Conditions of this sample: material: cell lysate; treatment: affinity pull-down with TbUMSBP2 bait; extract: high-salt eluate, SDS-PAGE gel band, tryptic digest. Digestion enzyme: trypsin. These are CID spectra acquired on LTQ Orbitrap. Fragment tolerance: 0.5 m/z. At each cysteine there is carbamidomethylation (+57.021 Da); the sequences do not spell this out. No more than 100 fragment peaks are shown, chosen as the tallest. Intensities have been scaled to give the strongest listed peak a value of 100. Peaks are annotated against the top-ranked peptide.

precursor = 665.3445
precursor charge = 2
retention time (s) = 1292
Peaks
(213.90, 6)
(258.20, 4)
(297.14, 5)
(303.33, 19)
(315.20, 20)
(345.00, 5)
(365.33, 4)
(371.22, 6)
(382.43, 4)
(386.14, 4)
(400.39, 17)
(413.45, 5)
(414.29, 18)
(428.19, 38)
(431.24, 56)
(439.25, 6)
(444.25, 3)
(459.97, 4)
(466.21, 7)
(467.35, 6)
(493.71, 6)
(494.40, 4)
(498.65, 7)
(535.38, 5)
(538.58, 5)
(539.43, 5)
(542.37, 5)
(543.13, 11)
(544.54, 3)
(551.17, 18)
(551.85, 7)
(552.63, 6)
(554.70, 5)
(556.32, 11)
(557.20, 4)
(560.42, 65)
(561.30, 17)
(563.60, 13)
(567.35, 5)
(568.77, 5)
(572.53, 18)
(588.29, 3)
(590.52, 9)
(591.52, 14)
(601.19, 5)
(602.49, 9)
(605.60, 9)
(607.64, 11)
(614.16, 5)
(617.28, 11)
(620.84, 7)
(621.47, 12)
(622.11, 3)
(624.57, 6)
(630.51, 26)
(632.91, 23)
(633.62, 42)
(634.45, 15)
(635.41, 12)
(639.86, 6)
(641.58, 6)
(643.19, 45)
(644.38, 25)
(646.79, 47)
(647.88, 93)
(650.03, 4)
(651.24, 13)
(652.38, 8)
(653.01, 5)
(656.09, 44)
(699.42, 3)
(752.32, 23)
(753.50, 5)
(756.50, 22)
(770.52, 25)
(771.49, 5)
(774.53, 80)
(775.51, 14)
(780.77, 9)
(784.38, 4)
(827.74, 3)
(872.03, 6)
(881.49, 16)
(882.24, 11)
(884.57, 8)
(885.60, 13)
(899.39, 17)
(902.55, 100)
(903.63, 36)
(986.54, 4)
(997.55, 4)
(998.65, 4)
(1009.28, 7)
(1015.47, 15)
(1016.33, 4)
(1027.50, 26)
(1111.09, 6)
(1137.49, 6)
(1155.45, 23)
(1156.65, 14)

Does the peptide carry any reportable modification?
No reportable modification.

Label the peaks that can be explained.
303.33 [y2], 431.24 [y3], 560.42 [y4], 774.53 [y6], 902.55 [y7], 1015.47 [y8], 572.53 [y9 2+], 315.20 [b3], 428.19 [b4], 556.32 [b5], 770.52 [b7], 899.39 [b8], 1027.50 [b9], 1155.45 [b10], 414.29 [y3-NH3], 542.37 [y4-H2O], 756.50 [y6-H2O], 884.57 [y7-H2O], 885.60 [y7-NH3], 997.55 [y8-H2O], 998.65 [y8-NH3], 297.14 [b3-H2O], 539.43 [b5-NH3], 752.32 [b7-H2O], 881.49 [b8-H2O], 400.39 [a4], 656.09 [parent-H2O 2+], 557.20 [b5 M+1], 561.30 [y4 M+1], 771.49 [b7 M+1], 775.51 [y6 M+1], 903.63 [y7 M+1], 1016.33 [y8 M+1]

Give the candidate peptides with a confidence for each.
1) ADQIQLTEQQR - 99%

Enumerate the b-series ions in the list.
b3, b4, b5, b7, b8, b9 and b10.